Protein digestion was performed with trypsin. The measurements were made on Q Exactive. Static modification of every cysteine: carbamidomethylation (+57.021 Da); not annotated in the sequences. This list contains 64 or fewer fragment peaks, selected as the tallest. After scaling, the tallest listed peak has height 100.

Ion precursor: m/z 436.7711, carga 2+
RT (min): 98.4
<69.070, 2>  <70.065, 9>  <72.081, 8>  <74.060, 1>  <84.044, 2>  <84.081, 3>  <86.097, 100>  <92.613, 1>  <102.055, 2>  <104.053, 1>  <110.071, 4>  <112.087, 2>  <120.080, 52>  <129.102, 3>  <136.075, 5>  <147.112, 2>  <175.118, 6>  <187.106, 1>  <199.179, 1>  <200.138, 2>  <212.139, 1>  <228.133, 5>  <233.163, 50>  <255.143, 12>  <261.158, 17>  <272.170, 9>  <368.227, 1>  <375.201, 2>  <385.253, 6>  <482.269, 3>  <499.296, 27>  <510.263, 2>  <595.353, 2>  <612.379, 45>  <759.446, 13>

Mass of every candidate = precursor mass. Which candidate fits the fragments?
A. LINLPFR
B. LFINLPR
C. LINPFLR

Answer: B
b and y ions matched in the spectrum: 2 for A, 7 for B and 2 for C.

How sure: confident, 98%
Labelled peaks: 70.065 (immonium P) | 86.097 (immonium L/I) | 112.087 (immonium R-NH3) | 120.080 (immonium F) | 175.118 (y1) | 200.138 (int IN-CO) | 228.133 (int IN) | 233.163 (a2) | 255.143 (y2-NH3) | 261.158 (b2) | 272.170 (y2) | 368.227 (y3-NH3) | 375.201 (int FIN) | 385.253 (y3) | 482.269 (y4-NH3) | 499.296 (y4) | 595.353 (y5-NH3) | 612.379 (y5) | 759.446 (y6)